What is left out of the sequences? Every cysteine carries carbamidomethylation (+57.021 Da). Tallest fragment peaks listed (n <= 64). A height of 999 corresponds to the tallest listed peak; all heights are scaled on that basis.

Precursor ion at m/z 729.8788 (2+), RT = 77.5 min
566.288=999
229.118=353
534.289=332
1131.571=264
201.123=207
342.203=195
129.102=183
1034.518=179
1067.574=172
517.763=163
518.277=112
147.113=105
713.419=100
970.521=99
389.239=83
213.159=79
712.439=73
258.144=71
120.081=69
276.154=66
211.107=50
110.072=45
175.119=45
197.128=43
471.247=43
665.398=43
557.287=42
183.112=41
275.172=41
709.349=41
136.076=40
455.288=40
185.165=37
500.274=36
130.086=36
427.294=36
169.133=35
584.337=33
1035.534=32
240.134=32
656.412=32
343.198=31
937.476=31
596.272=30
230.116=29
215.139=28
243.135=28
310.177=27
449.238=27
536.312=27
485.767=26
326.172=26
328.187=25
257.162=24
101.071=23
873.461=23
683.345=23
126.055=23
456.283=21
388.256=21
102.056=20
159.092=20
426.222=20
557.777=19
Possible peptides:
1) EVVPPS[Formyl]IIM[Oxidation]SSQK (confidence 0.85)
Mods: formylation on S6 and oxidation on M9 | Formula: C63H107N15O22S | Monoisotopic mass: 1457.7436 Da | Protein match: NADH dehydrogenase [ubiquinone] 1 alpha subcomplex subunit 7 (Ndufa7, Q9Z1P6) | Species: Mus musculus | Observed mass: 1457.743 Da | Order not shown by the fragments: E1-V2, S6-I7
Identified fragments: 147.113 = y1; 275.172 = y2; 449.238 = y4; 596.272 = y5; 709.349 = y6; 937.476 = y8; 1034.518 = y9; 517.763 = y9²⁺; 1131.571 = y10; 566.288 = y10²⁺; 229.118 = b2; 328.187 = b3; 129.102 = y1-H2O; 130.086 = y1-NH3; 257.162 = y2-H2O; 258.144 = y2-NH3; 873.461 = y8-CH4SO; 970.521 = y9-CH4SO; 485.767 = y9-CH4SO²⁺; 1067.574 = y10-CH4SO; 534.289 = y10-CH4SO²⁺; 557.287 = y10-H2O²⁺; 557.777 = y10-NH3²⁺; 211.107 = b2-H2O; 310.177 = b3-H2O; 102.056 = a1; 201.123 = a2; 169.133 = internal-VP-CO; 197.128 = internal-VP; 326.172 = internal-PS[Formyl]I; 342.203 = internal-S[Formyl]II; 536.312 = internal-PPS[Formyl]II; 683.345 = internal-PPS[Formyl]IIM[Oxidation]; 101.071 = immonium Q

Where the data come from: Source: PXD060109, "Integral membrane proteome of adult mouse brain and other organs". Sample from Mus musculus. Conditions of this sample: genotype: wild type; material: heart; extract: integral membrane fraction (carbonate-extracted); time: adult. Proteins were cut into peptides with trypsin.